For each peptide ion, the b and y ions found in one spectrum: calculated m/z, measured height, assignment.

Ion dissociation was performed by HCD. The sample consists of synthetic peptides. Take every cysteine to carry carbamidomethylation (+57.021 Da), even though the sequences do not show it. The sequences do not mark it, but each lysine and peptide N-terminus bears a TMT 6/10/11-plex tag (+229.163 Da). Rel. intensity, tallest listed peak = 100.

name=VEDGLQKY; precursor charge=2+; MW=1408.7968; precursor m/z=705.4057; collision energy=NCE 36
329.239|36 b1
458.281|28 b2
539.339|28 y2
573.308|100 b3
614.869|24 b7²⁺
630.330|26 b4
667.398|22 y3
743.414|30 b5
780.482|7 y4
837.503|85 y5
871.472|30 b6
952.530|27 y6
1081.573|36 y7
END

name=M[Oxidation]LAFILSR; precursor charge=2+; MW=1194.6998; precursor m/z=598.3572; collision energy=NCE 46
175.119|100 y1
262.151|17 y2
375.235|14 y3
377.206|11 b1
488.319|11 y4
490.290|13 b2
561.327|19 b3
635.388|12 y5
706.425|27 y6
708.395|12 b4
819.509|28 y7
821.479|3 b5
END

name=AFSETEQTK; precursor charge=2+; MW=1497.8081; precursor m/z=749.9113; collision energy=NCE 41
301.207|100 b1
376.276|75 y1
448.276|45 b2
477.323|54 y2
535.308|27 b3
605.382|40 y3
664.350|59 b4
734.425|24 y4
765.398|38 b5
835.472|42 y5
894.441|47 b6
964.515|9 y6
1022.499|33 b7
1051.547|32 y7
1123.547|8 b8
1198.615|12 y8
END

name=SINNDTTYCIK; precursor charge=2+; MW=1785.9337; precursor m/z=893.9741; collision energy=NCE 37
317.202|95 b1
376.276|100 y1
430.286|39 b2
489.360|36 y2
544.329|32 b3
649.390|56 y3
658.372|23 b4
773.399|88 b5
812.454|37 y4
874.447|23 b6
913.501|24 y5
975.494|29 b7
1014.549|38 y6
1129.576|10 y7
1138.558|17 b8
1243.619|10 y8
1298.588|16 b9
1357.662|13 y9
1411.672|7 b10
1470.746|5 y10
END

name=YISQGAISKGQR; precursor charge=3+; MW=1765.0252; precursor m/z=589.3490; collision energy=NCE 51
175.119|58 y1
303.178|5 y2
360.199|14 y3
393.234|100 b1
402.748|2 y5²⁺
459.290|2 y6²⁺
494.809|1 y7²⁺
506.318|49 b2
523.319|2 y8²⁺
593.350|27 b3
630.865|3 y10²⁺
687.407|3 y11²⁺
717.457|2 y4
721.408|12 b4
778.430|27 b5
804.489|7 y5
849.467|11 b6
917.573|2 y6
962.551|1 b7
988.610|1 y7
1045.632|7 y8
1173.690|2 y9
1260.722|5 y10
END